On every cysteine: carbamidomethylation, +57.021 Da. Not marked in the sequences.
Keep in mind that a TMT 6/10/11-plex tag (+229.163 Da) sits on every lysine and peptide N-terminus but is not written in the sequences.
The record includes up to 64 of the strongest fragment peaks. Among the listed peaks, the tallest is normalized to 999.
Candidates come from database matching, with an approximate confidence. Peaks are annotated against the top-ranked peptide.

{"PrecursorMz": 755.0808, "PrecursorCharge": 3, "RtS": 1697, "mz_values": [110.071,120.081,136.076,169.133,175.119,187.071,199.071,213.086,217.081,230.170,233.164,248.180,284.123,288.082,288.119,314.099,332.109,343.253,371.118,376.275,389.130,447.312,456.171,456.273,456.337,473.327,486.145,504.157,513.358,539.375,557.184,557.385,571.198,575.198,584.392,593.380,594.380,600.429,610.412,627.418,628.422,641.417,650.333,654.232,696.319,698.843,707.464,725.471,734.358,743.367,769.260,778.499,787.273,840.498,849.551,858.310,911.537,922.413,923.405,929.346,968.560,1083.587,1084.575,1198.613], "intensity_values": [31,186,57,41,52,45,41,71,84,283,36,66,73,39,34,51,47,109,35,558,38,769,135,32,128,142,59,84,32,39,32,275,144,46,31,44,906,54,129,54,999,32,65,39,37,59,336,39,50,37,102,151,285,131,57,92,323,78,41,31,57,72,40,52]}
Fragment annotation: 376.275: y1+ | 447.312: y2+ | 594.380: y3+ | 707.464: y4+ | 778.499: y5+ | 343.253: b1+ | 456.337: b2+ | 557.385: b3+ | 628.422: b4+ | 725.471: b5+ | 840.498: b6+ | 911.537: b7+ | 968.560: b8+ | 1083.587: b9+ | 1198.613: b10+ | 539.375: b3-H2O+ | 610.412: b4-H2O+ | 600.429: a4+ | 187.071: internal N(deam)A | 199.071: internal DT-H2O | 213.086: internal PN(deam) | 217.081: internal DT | 284.123: internal APN(deam) | 288.082: internal GDD | 288.119: internal TDA | 314.099: internal DDT-H2O | 332.109: internal DDT | 389.130: internal GDDT | 456.171: internal PN(deam)AGD | 571.198: internal PN(deam)AGDD | 120.081: imm. F | 230.170: whole tag
Proposed peptide: LLTAPN(deam)AGDDTDAALFAK
ID confidence: near certain
PTMs: deamidation on N6 | Monoisotopic mass: 2262.2149 Da | Error: +2.5 ppm | Cleavages seen: 15 of 17 | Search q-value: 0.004 | Taxon: Qipengyuania flava | Neutral mass: 2262.221 Da | Order not fixed by the main ion series: T11-A13

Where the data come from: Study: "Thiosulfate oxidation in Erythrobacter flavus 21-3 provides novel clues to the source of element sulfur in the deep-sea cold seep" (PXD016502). Species: Qipengyuania flava. The study asks how the cold-seep bacterium Erythrobacter flavus 21-3, which lacks the Sox complex, oxidises thiosulfate and makes zero-valent sulfur. TMT proteomics compared cells grown in 2216E medium with or without 40 mM thiosulfate, harvested at 18 h and 36 h, in three biological replicates. Candidate genes were then tested with knockout mutants. Conditions of this sample: strain: 21-3; genome: CP032228; material: cells; genotype: wild type; medium: 2216E marine broth in artificial seawater. The proteins were cleaved with trypsin. How were the spectra acquired? On Q Exactive Plus, using HCD.